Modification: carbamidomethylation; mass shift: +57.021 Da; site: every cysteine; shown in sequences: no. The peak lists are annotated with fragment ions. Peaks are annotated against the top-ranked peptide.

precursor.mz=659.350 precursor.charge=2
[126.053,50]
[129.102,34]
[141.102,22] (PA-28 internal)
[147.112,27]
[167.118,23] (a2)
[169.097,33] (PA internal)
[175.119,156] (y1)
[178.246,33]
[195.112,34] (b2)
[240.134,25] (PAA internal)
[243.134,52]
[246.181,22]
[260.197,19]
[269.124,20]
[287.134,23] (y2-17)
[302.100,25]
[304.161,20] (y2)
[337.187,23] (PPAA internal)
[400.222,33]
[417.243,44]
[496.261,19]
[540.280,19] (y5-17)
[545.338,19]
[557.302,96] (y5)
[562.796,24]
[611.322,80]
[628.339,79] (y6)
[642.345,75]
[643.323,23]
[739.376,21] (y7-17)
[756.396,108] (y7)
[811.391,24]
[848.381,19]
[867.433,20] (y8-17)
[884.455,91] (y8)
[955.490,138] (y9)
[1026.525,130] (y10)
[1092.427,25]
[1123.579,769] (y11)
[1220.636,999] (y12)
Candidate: PPPAAQQAPVGER (99%)
Modified residues: none | Matched intensity: 81% | Cleavages seen: 10 of 12 | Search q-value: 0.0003 | Protein: Uncharacterized protein (g.33576, A0A1B6GL70) | Cleavage: one end was not made by the enzyme | Stretches of unproven order: P9-G11

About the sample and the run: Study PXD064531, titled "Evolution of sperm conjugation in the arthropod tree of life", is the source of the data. Sample conditions: organism: Cuerna striata; material: spermatostyles (pooled from several males); extract: SDS-PAGE gel slice, in-gel tryptic digest; fraction: gel slice 2. Digestion of the proteins employed trypsin. Data were collected on Orbitrap Fusion Lumos.